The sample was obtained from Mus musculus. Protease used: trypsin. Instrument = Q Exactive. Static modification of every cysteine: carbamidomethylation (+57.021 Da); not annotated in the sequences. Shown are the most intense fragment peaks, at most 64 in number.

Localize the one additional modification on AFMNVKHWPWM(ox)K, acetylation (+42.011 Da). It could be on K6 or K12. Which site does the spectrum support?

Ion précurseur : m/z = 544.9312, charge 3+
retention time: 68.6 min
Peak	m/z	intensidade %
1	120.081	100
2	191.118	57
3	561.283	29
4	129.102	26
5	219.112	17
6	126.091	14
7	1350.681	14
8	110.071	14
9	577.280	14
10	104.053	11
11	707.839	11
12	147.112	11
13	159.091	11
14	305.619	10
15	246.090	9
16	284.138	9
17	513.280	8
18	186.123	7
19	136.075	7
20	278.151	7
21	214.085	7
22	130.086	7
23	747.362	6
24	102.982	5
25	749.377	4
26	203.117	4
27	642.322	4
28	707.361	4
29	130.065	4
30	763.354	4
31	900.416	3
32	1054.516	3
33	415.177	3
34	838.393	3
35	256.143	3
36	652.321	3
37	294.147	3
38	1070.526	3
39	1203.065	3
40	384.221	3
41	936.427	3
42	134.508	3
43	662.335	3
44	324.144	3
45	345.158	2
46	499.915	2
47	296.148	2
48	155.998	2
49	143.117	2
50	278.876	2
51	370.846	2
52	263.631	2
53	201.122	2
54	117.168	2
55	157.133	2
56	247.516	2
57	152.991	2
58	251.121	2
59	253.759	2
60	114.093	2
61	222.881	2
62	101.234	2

The peptide is AFMNVK(ac)HWPWM(ox)K; the site is K6. y_1 at 147.112, y_4 at 577.280 and y_5 at 763.354 can be explained by K6 but not by K12.

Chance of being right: 0.85
Alternative assignments: AFMNVK(ac)H(ox)WPWMK, 0.05
Peaks accounted for, assuming the first: {"147.112": "y_1", "294.147": "y_2", "577.280": "y_4", "763.354": "y_5", "900.416": "y_6", "1070.526": "y_7", "642.322": "y_9++", "707.839": "y_10++", "219.112": "b_2", "129.102": "y_1-H2O", "130.086": "y_1-NH3", "513.280": "y_4-CH4SO", "1350.681": "y_10-CH4SO", "191.118": "a_2", "246.090": "MN internal", "256.143": "WP-CO internal", "284.138": "WP internal", "296.148": "HW-CO internal", "324.144": "HW internal", "345.158": "MNV internal", "384.221": "NVK(ac) internal", "104.053": "imm M", "110.071": "imm H", "120.081": "imm F", "126.091": "imm K(ac)-NH3", "143.117": "imm K(ac)", "159.091": "imm W"}